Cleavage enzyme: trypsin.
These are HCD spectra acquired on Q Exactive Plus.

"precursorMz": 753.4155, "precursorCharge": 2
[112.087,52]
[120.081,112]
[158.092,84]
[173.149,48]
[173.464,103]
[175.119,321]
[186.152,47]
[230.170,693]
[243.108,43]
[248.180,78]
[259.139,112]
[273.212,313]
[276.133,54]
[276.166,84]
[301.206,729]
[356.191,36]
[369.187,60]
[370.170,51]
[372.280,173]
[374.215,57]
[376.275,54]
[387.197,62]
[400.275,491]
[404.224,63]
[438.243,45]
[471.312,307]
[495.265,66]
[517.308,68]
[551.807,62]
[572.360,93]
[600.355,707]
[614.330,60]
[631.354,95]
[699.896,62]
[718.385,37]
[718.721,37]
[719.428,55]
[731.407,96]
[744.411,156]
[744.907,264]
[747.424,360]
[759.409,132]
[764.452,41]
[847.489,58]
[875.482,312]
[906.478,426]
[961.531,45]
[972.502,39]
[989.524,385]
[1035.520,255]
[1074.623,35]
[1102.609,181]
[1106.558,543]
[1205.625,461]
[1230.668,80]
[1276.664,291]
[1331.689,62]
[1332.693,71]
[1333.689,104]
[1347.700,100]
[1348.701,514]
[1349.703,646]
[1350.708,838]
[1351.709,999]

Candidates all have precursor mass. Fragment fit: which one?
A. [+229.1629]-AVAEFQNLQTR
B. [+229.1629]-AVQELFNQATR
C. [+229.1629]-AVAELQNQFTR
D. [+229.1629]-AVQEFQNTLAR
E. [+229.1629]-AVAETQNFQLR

Option A. In terms of matched b and y ions, the counts are 19 for A, 7 for B, 11 for C, 5 for D and 9 for E.

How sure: 0.99
Annotation: 175.119: y1 +R, 276.166: y2 +T, 404.224: y3 +Q, 517.308: y4 +L, 631.354: y5 +N, 759.409: y6 +Q, 906.478: y7 +F, 1035.520: y8 +E, 1106.558: y9 +A, 1205.625: y10 +V, 301.206: b1 +[+229.1629]-A, 400.275: b2 +V, 471.312: b3 +A, 600.355: b4 +E, 747.424: b5 +F, 875.482: b6 +Q, 989.524: b7 +N, 1102.609: b8 +L, 1230.668: b9 +Q, 158.092: y1-NH3, 259.139: y2-NH3, 387.197: y3-NH3, 614.330: y5-NH3, 972.502: b7-NH3, 273.212: a1, 372.280: a2, 572.360: a4, 719.428: a5, 847.489: a6, 961.531: a7, 744.411: precursor-H2O^2, 744.907: precursor-NH3^2, 243.108: internal QN, 276.133: internal FQ, 356.191: internal QNL, 112.087: imm(R-NH3), 120.081: imm(F), 230.170: tag ion